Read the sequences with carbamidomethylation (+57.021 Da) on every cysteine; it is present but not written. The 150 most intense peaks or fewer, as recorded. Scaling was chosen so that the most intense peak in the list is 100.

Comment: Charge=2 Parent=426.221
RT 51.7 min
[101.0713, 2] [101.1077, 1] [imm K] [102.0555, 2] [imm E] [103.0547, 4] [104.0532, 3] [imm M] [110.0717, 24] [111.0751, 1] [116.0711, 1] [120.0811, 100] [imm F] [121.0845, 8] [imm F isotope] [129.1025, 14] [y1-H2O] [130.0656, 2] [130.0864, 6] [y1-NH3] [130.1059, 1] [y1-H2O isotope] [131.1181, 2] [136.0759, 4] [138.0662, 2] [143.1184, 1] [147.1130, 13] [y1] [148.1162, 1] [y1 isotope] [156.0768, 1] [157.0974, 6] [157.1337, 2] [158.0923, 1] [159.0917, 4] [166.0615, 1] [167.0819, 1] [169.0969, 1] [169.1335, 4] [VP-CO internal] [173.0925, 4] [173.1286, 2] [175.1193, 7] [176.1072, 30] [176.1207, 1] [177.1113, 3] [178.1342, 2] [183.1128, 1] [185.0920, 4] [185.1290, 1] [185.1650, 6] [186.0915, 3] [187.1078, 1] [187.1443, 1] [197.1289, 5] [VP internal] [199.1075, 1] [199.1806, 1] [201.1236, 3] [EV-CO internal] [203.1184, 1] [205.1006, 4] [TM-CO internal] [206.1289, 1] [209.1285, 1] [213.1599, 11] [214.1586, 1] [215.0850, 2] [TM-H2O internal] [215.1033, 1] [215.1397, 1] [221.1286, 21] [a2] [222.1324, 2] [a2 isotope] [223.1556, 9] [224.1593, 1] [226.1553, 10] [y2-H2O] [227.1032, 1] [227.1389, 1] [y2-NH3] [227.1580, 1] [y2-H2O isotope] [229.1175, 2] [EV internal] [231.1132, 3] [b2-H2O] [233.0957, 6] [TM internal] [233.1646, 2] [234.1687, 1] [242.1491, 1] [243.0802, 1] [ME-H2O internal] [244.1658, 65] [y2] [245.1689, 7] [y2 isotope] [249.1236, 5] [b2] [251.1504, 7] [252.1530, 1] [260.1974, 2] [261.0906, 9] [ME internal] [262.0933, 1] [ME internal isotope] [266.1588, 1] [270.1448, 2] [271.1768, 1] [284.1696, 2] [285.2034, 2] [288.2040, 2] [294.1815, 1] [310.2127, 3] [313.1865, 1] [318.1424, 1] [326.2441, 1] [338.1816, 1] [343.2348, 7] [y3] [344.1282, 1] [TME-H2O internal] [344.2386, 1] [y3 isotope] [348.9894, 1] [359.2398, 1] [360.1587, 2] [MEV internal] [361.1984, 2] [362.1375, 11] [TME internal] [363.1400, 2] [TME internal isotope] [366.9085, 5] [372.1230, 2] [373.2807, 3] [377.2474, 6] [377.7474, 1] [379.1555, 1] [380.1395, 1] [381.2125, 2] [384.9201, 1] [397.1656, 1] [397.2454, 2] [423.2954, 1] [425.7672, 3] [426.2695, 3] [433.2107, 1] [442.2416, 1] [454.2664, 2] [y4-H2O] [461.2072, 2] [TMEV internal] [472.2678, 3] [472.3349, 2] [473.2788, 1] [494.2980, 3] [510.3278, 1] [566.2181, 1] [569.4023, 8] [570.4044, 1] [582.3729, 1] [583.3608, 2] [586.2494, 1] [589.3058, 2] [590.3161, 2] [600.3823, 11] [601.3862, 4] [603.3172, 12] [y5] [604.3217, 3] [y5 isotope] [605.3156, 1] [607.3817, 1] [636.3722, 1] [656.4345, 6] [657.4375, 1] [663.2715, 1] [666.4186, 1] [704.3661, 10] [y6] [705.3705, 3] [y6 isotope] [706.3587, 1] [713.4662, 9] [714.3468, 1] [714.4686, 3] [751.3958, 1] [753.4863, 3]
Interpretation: FTMEVPK, probability 99%
Modifications: none; Molecular formula: C39H62N8O11S; Calculated mass: 850.4259 Da; Explained intensity: 54%; Species: Homo sapiens; Stretches of unproven order: M3-E4

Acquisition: This one is from Homo sapiens. Androgen-sensitive VCaP prostate cancer cells were stimulated with the synthetic androgen R1881 and treated with the AR antagonist darolutamide, and profiled by label-free proteomics at two time points. The study compares protein responses with transcript responses to androgen stimulation and AR inhibition. The digestion used trypsin. Spectra were recorded on Q Exactive Plus using HCD fragmentation.